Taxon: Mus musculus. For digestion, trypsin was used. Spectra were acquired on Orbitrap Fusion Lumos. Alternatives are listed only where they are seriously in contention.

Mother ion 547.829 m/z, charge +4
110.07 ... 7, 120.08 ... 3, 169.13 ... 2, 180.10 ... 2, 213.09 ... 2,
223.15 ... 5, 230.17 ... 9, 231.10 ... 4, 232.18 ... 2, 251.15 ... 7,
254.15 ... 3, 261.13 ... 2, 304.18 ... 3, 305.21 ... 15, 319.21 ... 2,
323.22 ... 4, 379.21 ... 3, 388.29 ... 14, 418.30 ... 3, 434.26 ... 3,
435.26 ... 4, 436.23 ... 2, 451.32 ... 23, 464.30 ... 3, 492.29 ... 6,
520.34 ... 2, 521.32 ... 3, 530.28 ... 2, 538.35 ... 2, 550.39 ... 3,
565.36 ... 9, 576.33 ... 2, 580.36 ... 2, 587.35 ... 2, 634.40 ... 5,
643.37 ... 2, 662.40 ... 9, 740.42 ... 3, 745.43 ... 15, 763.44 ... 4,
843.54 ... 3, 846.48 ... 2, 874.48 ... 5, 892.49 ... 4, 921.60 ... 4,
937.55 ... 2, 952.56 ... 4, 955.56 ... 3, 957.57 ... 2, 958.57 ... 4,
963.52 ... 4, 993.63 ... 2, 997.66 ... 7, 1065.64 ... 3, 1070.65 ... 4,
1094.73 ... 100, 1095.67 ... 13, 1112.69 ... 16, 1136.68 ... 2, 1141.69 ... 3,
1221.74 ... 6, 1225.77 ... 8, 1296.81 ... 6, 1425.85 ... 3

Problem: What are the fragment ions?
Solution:
immonium H	110.07
a2	223.15
b2	251.15
b3-H2O	304.18
cleaved tag	305.21
b4	379.21
y1	451.32
a5	464.30
b5	492.29
y2	565.36
a7	634.40
b7	662.40
b8-H2O	745.43
b8	763.44
b9-H2O	874.48
b9	892.49
b10	963.52
y3	997.66
y4-NH3	1095.67
y4	1112.69
y5	1225.77
y6	1296.81
y7	1425.85

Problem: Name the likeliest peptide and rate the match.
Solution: HLAGLGLTEAIDK[TMTpro]NK[TMTpro]
Confidence: secure, 99%